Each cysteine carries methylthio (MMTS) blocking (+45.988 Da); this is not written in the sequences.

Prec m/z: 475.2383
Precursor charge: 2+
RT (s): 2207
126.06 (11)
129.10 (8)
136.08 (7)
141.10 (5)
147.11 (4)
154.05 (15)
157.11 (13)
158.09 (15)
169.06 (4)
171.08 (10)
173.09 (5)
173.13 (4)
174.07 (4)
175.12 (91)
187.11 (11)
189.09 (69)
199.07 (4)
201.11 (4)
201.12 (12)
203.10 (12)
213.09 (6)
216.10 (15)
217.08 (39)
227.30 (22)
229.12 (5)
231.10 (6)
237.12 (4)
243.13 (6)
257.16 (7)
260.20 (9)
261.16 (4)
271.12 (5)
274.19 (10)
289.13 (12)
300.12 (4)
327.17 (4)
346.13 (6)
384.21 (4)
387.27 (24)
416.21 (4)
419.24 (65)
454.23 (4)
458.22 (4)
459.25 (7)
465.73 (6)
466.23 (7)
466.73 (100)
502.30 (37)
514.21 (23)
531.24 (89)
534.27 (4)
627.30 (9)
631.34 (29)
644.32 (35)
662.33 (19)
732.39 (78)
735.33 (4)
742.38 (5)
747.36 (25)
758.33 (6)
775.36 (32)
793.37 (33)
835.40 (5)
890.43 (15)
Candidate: RMQDLMR
Estimated confidence: 99%
Other candidates: none close
Calculated mass: 948.4633 Da; Error: -1.4 ppm; Matched intensity: 53%; Observed mass: 948.462 Da; Order not shown by the fragments: none
Identified fragments:
m/z 157.11: y1-H2O
m/z 158.09: y1-NH3
m/z 175.12: y1
m/z 201.12: internal DL-CO
m/z 229.12: internal DL
m/z 271.12: b2-NH3
m/z 289.13: y2-NH3
m/z 416.21: b3
m/z 419.24: y3
m/z 466.23: p-H2O++
m/z 466.73: p-NH3++
m/z 514.21: b4-NH3
m/z 531.24: b4
m/z 534.27: y4
m/z 627.30: b5-NH3
m/z 644.32: b5
m/z 662.33: y5
m/z 747.36: a6
m/z 758.33: b6-NH3
m/z 775.36: b6
m/z 793.37: y6

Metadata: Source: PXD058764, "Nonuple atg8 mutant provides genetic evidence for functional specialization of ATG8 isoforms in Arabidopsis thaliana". This one is from Arabidopsis thaliana. Experimental condition: strain: Col-0; material: seedlings, 7-day-old; extract: streptavidin pull-down of biotinylated proteins, on-bead trypsin digest. Protein cleavage by trypsin. Instrument: Orbitrap Exploris 480 (fragmentation by HCD).